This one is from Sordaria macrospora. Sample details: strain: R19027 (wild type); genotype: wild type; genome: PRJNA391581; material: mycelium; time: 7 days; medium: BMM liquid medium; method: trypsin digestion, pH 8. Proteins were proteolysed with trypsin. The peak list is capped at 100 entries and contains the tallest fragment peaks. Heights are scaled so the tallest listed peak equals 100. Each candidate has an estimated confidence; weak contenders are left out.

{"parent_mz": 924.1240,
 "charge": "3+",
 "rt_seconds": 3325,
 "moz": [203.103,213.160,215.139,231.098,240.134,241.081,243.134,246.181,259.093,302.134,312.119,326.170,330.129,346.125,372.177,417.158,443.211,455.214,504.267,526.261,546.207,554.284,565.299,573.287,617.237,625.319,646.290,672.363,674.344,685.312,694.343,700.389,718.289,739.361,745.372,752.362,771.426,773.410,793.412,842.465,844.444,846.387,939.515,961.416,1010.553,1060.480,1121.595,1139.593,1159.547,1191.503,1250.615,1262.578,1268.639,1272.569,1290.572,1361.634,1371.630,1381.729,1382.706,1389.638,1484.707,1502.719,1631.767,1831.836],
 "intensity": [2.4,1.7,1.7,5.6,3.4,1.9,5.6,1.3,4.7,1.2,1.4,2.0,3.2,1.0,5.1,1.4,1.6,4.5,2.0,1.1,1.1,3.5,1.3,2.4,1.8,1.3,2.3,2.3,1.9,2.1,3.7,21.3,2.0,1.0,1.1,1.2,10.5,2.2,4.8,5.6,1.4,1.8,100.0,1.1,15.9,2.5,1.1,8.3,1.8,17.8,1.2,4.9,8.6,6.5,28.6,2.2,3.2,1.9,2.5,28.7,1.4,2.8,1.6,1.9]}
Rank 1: TEADEATKTEDVVIEEAPAAPVEEVK
Confidence: confident, 99%
Formula: C118H192N28O48
Theoretical neutral mass: 2769.3444 Da
Mass error: +2.1 ppm
Bond coverage: 19 of 25
Protein's organism: Sordaria macrospora
Precursor neutral mass: 2769.350 Da
Residues whose order the peaks leave open: T1-E2, T9-D11, P21-V22, V25-K26
Ions assigned: 246.181 [y2], 504.267 [y4], 700.389 [y6], 771.426 [y7], 842.465 [y8], 939.515 [y9], 1010.553 [y10], 1139.593 [y11], 1268.639 [y12], 1381.729 [y13], 231.098 [b2], 302.134 [b3], 417.158 [b4], 546.207 [b5], 617.237 [b6], 718.289 [b7], 846.387 [b8], 1191.503 [b11], 1290.572 [b12], 1389.638 [b13], 1502.719 [b14], 1631.767 [b15], 1831.836 [b17], 1121.595 [y11-H2O], 1272.569 [b12-H2O], 1371.630 [b13-H2O], 1484.707 [b14-H2O], 203.103 [a2], 1262.578 [a12], 213.160 [internal VI], 215.139 [internal IE-CO], 240.134 [internal APA], 241.081 [internal EE-H2O], 243.134 [internal IE], 259.093 [internal EE], 312.119 [internal EEA-H2O], 326.170 [internal PVE], 330.129 [internal EEA], 346.125 [internal TED], 372.177 [internal IEE], 443.211 [internal EDVV], 455.214 [internal PVEE], 554.284 [internal PVEEV], 565.299 [internal PAAPVE]